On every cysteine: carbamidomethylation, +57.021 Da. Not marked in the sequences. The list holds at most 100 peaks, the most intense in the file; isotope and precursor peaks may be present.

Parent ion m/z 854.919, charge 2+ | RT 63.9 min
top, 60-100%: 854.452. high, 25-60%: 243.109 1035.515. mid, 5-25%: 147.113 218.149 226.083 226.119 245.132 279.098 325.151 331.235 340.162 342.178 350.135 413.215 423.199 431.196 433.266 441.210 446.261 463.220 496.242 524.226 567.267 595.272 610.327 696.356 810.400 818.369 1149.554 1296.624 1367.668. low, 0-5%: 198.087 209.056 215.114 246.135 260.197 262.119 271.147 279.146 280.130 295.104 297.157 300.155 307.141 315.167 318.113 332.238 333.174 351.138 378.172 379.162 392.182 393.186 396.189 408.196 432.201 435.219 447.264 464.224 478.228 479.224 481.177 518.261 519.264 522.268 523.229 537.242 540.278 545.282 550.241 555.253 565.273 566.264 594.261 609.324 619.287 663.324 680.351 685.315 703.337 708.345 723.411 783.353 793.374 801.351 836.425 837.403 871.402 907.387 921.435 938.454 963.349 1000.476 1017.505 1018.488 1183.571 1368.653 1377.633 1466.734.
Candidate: NQVAFNPQNTVYDAK (prob. 0.99)
Modified residues: none; Calculated monoisotopic mass: 1707.8216 Da; Intensity explained: 46%; Bonds covered: 12 of 14; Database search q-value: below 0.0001; From protein: Uncharacterized protein (g.27094, A0A1B6F5Q6); Protein positions: 56-70; Order not fixed by the main ion series: N1-Q2, T10-V11
Ion assignments: y(1)+ = 147.11, a(2)+ = 215.11, y(2)+ = 218.15, b(2)-NH3+ = 226.08, internal-PQ = 226.12, b(2)+ = 243.11, internal-FN = 262.12, internal-YD = 279.10, y(3)-H2O+ = 315.17, b(3)-NH3+ = 325.15, y(3)+ = 333.17, internal-NPQ = 340.16, b(3)+ = 342.18, internal-YDA = 350.14, internal-YDA M+1 = 351.14, b(4)-NH3+ = 396.19, b(4)+ = 413.22, internal-PQNT = 441.21, y(4)-H2O+ = 478.23, y(4)+ = 496.24, y(9)++ = 518.26, internal-PQNTV = 540.28, y(6)+ = 696.36, internal-PQNTVY = 703.34, y(7)-NH3+ = 793.37, y(7)+ = 810.40, y(8)-NH3+ = 921.44, y(8)+ = 938.45, y(9)-H2O+ = 1017.51, y(9)-NH3+ = 1018.49, y(9)+ = 1035.52, y(10)+ = 1149.55, y(11)+ = 1296.62, y(12)+ = 1367.67, y(13)+ = 1466.73

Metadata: Sample conditions: organism: Cuerna striata; material: spermatostyles (pooled from several males); extract: SDS-PAGE gel slice, in-gel tryptic digest; fraction: gel slice 2. Cleaved with trypsin. Analysis was carried out on Orbitrap Fusion Lumos.